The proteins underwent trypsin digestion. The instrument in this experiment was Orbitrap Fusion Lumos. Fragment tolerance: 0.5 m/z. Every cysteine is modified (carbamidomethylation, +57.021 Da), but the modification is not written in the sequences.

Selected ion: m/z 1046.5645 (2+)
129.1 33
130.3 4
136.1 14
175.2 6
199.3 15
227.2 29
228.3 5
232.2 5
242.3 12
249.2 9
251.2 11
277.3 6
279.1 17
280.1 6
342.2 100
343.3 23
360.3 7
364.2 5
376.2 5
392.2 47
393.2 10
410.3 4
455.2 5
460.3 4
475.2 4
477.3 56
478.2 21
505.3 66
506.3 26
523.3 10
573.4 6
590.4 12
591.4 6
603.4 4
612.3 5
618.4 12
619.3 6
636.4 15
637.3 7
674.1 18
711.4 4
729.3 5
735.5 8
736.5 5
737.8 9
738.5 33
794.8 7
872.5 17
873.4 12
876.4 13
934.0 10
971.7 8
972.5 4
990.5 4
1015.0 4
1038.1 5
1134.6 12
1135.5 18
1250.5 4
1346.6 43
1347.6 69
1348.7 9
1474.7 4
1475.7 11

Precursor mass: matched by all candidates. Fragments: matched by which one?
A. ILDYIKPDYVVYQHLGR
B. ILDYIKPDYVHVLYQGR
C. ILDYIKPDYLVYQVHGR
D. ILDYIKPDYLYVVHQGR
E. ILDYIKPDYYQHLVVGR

ILDYIKPDYVHVLYQGR, labeled B. Matched b and y ions per candidate: 15 for A, 20 for B, 14 for C, 15 for D and 14 for E.

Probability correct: 99%
Peak annotations: 175.2: y1; 232.2: y2; 360.3: y3; 523.3: y4; 636.4: y5; 735.5: y6; 872.5: y7; 971.7: y8; 1134.6: y9; 1346.6: y11; 674.1: y11++; 1474.7: y12; 737.8: y12++; 876.4: y14++; 227.2: b2; 342.2: b3; 505.3: b4; 618.4: b5; 199.3: a2; 477.3: a4; 590.4: a5; 136.1: imm Y; 637.3: y5 isotope; 736.5: y6 isotope; 873.4: y7 isotope; 972.5: y8 isotope